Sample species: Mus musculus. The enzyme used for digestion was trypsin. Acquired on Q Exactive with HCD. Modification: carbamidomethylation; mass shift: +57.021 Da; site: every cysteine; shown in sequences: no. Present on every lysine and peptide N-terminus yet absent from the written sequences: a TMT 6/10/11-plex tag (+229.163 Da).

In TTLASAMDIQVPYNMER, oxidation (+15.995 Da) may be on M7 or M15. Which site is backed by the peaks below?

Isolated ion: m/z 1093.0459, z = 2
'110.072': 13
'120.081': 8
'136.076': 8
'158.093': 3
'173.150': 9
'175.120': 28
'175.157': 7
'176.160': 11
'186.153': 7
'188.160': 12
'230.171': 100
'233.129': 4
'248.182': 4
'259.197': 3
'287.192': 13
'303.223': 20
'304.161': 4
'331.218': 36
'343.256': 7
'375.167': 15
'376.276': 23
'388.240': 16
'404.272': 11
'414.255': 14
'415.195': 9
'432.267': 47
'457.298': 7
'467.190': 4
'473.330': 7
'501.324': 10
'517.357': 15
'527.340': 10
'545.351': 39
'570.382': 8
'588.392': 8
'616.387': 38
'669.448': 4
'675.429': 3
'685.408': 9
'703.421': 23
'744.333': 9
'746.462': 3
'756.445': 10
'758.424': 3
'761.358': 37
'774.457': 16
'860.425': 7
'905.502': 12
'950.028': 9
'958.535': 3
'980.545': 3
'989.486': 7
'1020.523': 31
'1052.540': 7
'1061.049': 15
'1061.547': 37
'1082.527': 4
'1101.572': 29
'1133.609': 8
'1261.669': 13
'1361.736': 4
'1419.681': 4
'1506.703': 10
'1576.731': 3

A modification at M15 accounts for b7 at 905.502, b8 at 1020.523 and b10 at 1261.669, whereas one at M7 does not. Assigned site M15: TTLASAMDIQVPYNM(ox)ER.

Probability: 99%
Explained peaks: 136.076 [Y immonium], 158.093 [y1-NH3], 175.120 [y1], 230.171 [tag ion], 303.223 [a1], 304.161 [y2], 331.218 [b1], 375.167 [int. PYN], 404.272 [a2], 414.255 [b2-H2O], 432.267 [b2], 517.357 [a3], 527.340 [b3-H2O], 545.351 [b3], 588.392 [a4], 616.387 [b4], 675.429 [a5], 685.408 [b5-H2O], 703.421 [b5], 746.462 [a6], 756.445 [b6-H2O], 761.358 [y6-CH4SO], 774.457 [b6], 860.425 [y7-CH4SO], 905.502 [b7], 1020.523 [b8], 1061.049 [precursor-CH4SO^2], 1101.572 [y9-CH4SO], 1133.609 [b9], 1261.669 [b10]